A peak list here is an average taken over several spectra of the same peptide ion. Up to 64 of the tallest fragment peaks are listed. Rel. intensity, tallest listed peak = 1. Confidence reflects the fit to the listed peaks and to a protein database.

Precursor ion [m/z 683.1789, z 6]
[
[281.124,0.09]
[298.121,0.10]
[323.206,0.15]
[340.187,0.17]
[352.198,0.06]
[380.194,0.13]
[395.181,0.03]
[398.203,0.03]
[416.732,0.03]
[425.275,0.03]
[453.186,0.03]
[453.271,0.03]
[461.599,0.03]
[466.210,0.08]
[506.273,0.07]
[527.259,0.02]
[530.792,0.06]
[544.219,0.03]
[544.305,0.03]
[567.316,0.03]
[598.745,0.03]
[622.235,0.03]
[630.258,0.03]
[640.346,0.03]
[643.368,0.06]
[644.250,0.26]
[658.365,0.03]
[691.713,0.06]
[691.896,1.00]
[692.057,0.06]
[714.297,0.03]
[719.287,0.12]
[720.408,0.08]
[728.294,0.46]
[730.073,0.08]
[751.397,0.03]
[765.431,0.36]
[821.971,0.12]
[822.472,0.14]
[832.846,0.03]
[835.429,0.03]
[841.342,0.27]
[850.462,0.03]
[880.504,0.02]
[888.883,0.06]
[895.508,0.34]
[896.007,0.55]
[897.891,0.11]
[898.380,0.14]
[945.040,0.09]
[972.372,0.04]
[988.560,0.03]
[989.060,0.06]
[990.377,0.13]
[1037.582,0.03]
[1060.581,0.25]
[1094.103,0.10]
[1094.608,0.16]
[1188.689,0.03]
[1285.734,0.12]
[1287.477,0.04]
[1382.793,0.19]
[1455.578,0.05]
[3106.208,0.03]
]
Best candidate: SC(cam)DKTHTC(cam)PPCPAPELLGGPSVFLFPPKPKDTLMISR [99%]
Chemical formula: C182H289N47O52S4; Calculated mass: 4093.0298 Da; Explained intensity: 88%; Bonds covered: 19 of 36; Order not fixed by the main ion series: S1-C8, P10-C11, P12-A13, P14-E15, G18-P20, P29-K30, T32-L33, M34-R37
Fragment assignments:
[
[281.124,0.09] n/a
[298.121,0.10] int. PPC
[323.206,0.15] int. PPK
[340.187,0.17] int. PEL
[352.198,0.06] y6-NH3^2+
[380.194,0.13] n/a
[395.181,0.03] int. PPCP
[398.203,0.03] n/a
[416.732,0.03] n/a
[425.275,0.03] n/a
[453.186,0.03] n/a
[453.271,0.03] int. PELL
[461.599,0.03] y12^3+
[466.210,0.08] int. PPCPA
[506.273,0.07] y4
[527.259,0.02] n/a
[530.792,0.06] y9^2+
[544.219,0.03] b9^2+
[544.305,0.03] int. PSVFL
[567.316,0.03] int. PELLGG
[598.745,0.03] n/a
[622.235,0.03] n/a
[630.258,0.03] n/a
[640.346,0.03] n/a
[643.368,0.06] y11^2+
[644.250,0.26] b11^2+
[658.365,0.03] n/a
[691.713,0.06] n/a
[691.896,1.00] y12^2+
[692.057,0.06] n/a
[714.297,0.03] n/a
[719.287,0.12] b13-H2O^2+
[720.408,0.08] y6
[728.294,0.46] b13^2+
[730.073,0.08] n/a
[751.397,0.03] n/a
[765.431,0.36] y13^2+
[821.971,0.12] y14^2+
[822.472,0.14] y14^2+ iso1
[832.846,0.03] n/a
[835.429,0.03] y7
[841.342,0.27] b15^2+
[850.462,0.03] n/a
[880.504,0.02] y24^3+
[888.883,0.06] b16-H2O^2+
[895.508,0.34] y15^2+
[896.007,0.55] y15^2+ iso1
[897.891,0.11] b16^2+
[898.380,0.14] b16^2+ iso1
[945.040,0.09] y16^2+
[972.372,0.04] b8-H2O
[988.560,0.03] y17^2+
[989.060,0.06] y17^2+ iso1
[990.377,0.13] b8
[1037.582,0.03] n/a
[1060.581,0.25] y9
[1094.103,0.10] y20^2+
[1094.608,0.16] y20^2+ iso1
[1188.689,0.03] y10
[1285.734,0.12] y11
[1287.477,0.04] b11
[1382.793,0.19] y12
[1455.578,0.05] b13
[3106.208,0.03] n/a
]

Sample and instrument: Frag. method: HCD.